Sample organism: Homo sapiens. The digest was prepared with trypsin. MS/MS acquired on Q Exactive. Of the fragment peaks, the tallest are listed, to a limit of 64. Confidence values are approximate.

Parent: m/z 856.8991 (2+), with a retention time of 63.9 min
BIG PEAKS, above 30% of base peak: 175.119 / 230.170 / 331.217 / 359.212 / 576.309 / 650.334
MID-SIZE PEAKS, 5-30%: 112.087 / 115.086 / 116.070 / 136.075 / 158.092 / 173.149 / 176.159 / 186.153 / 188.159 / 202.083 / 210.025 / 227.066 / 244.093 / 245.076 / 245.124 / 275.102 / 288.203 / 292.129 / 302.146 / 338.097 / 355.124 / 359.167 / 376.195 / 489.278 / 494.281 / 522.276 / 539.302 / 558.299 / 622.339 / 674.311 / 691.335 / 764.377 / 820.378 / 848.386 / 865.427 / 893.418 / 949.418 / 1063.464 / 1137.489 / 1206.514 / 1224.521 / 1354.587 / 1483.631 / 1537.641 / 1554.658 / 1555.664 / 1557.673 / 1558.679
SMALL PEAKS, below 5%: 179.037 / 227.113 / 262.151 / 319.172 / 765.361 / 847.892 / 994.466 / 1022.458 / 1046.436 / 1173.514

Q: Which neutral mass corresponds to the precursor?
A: The value is 1711.784 Da, the product of (m/z − 1.00728) and 2.

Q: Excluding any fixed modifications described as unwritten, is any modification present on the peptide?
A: Yes, this peptide carries a TMT 6/10/11-plex tag on the N-terminus.

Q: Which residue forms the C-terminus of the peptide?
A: It is arginine (R).

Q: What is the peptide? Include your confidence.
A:
* (tmt)-EYQNEEDSLGGSR (99%)

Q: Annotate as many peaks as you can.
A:
- y1, 175.119
- y2, 262.151
- y3, 319.172
- y4, 376.195
- y5, 489.278
- y6, 576.309
- y7, 691.335
- y8, 820.378
- y9, 949.418
- y10, 1063.464
- y12, 1354.587
- b1, 359.212
- b2, 522.276
- b3, 650.334
- b4, 764.377
- b5, 893.418
- b6, 1022.458
- b7, 1137.489
- b8, 1224.521
- y1-17, 158.092
- y2-17, 245.124
- y3-17, 302.146
- y4-17, 359.167
- y6-18, 558.299
- y7-17, 674.311
- y10-17, 1046.436
- y11-18, 1173.514
- b8-18, 1206.514
- a1, 331.217
- a2, 494.281
- a3, 622.339
- a5, 865.427
- a6, 994.466
- p-18(2+), 847.892
- p-17(2+), 848.386
- internal GGS, 202.083
- internal ED-18, 227.066
- internal NE, 244.093
- internal ED, 245.076
- internal YQ, 292.129
- imm. R-17, 112.087
- imm. Y, 136.075
- intact tag, 230.170

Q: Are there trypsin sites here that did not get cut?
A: The peptide contains none.

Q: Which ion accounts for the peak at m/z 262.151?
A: m/z 262.151 is labelled y2, which refers to the last 2 residues (SR), charge 1+.

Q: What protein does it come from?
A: 2-methoxy-6-polyprenyl-1,4-benzoquinol methylase, mitochondrial (COQ5, Q5HYK3), residues 154 to 166.